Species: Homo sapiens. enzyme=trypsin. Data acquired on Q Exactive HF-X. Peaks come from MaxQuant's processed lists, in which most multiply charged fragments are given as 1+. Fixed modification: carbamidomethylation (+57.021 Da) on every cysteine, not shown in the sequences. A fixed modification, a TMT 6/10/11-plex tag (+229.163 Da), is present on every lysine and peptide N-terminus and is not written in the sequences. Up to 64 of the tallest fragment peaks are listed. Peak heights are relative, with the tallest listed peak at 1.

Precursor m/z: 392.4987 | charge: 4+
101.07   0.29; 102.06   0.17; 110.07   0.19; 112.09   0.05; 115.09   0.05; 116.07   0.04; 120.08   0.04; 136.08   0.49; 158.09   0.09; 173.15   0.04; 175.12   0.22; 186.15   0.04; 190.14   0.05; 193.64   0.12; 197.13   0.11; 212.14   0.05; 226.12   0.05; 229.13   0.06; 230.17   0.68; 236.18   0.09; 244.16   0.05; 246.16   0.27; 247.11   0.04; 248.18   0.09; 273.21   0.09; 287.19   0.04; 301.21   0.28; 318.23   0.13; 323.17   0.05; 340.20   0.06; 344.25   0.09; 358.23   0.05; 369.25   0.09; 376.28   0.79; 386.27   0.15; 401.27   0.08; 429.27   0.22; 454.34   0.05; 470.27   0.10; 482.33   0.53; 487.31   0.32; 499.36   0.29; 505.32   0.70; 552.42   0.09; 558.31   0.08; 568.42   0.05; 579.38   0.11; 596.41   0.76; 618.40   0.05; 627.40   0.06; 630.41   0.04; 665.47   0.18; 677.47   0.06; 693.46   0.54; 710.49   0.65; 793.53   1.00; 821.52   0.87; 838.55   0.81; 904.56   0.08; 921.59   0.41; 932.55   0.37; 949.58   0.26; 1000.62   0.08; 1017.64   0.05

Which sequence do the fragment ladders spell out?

The precursor is at m/z 392.4987, its charge is 4+, and its neutral mass is 1565.966 Da.

We read the y series from the C-terminus, starting from water plus a proton (19.018):
y1 376.28: +357.26 = K(+229.16)
y2 505.32: +129.04 = E
y3 618.40: +113.08 = L/I
Remainder from the last y ion to MH+: 948.57 = an unassigned stretch

b ladder, read from the N-terminal end, beginning with a proton (1.007):
b1 386.27: +385.26 = R with the terminal +229.16
b2 499.36: +113.09 = L/I
b3 596.41: +97.05 = P
b4 693.46: +97.05 = P
b5 821.52: +128.06 = Q
b6 949.58: +128.06 = Q
(MH+ - H2O) less the final b ion: 599.38 = an unassigned stretch

For the matched peptide, RLPPQQIEK, the calculated mass is 1565.966 Da. Note that the steps do not separate L from I.

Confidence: 0.99
Peak annotations: 101.07: Imm-Q, 102.06: Imm-E, 112.09: Imm-R-NH3, 193.64: b1^2, 226.12: internal-PQ, 230.17: tag ion, 244.16: y2-H2O^2, 323.17: internal-PPQ, 376.28: y1, 386.27: b1, 482.33: b2-NH3, 487.31: y2-H2O, 499.36: b2, 505.32: y2, 568.42: a3, 579.38: b3-NH3, 596.41: b3, 618.40: y3, 665.47: a4, 693.46: b4, 793.53: a5, 821.52: b5, 921.59: a6, 932.55: b6-NH3, 949.58: b6